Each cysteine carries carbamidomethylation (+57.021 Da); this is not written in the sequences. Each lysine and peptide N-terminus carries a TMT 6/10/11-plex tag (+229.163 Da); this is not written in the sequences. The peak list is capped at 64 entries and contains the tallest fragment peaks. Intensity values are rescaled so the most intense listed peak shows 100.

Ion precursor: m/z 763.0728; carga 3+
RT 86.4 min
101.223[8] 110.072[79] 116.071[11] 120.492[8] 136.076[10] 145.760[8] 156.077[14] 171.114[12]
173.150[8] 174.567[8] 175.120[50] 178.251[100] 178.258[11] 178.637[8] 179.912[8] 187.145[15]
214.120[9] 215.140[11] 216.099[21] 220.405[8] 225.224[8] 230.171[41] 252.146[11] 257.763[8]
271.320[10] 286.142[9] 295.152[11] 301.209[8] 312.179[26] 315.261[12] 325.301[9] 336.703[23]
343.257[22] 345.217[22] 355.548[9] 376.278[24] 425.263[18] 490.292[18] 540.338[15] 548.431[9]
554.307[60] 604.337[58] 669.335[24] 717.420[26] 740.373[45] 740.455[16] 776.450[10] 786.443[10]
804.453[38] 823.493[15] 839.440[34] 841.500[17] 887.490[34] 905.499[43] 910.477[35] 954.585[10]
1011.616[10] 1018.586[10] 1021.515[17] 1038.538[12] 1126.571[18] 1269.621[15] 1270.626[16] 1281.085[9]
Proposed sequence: LM[Oxidation]NISTIGSSQAVADELHR
Probability: 99%
Modifications: oxidation on M2
Calculated monoisotopic mass: 2286.1841 Da
Precursor mass error: +5.5 ppm
Explained intensity: 68%
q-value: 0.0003
From protein: Methyl-accepting chemotaxis sensory transducer (Dhaf_1122, B8FZV8)
Species: Desulfitobacterium hafniense
Order not fixed by the main ion series: G8-S10
Peak identities: 110.072 [imm. H]; 171.114 [int. IG]; 175.120 [y1]; 187.145 [int. TI-CO]; 215.140 [int. TI]; 216.099 [int. SQ]; 230.171 [intact tag]; 286.142 [int. VAD]; 295.152 [y2-NH3]; 312.179 [y2]; 315.261 [a1]; 343.257 [b1]; 425.263 [y3]; 490.292 [b2]; 540.338 [b3-CH4SO]; 554.307 [y4]; 604.337 [b3]; 669.335 [y5]; 717.420 [b4]; 740.373 [y6]; 740.455 [b5-CH4SO]; 786.443 [b5-H2O]; 804.453 [b5]; 839.440 [y7]; 841.500 [b6-CH4SO]; 887.490 [b6-H2O]; 905.499 [b6]; 910.477 [y8]; 954.585 [b7-CH4SO]; 1018.586 [b7]; 1021.515 [y9-NH3]; 1038.538 [y9]; 1269.621 [y12]; 1270.626 [y12 13C]

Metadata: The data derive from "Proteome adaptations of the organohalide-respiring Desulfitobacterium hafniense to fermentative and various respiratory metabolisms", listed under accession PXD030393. Origin (species): Desulfitobacterium hafniense DCB-2. The protease used was trypsin. Measured on Orbitrap Fusion Lumos (HCD).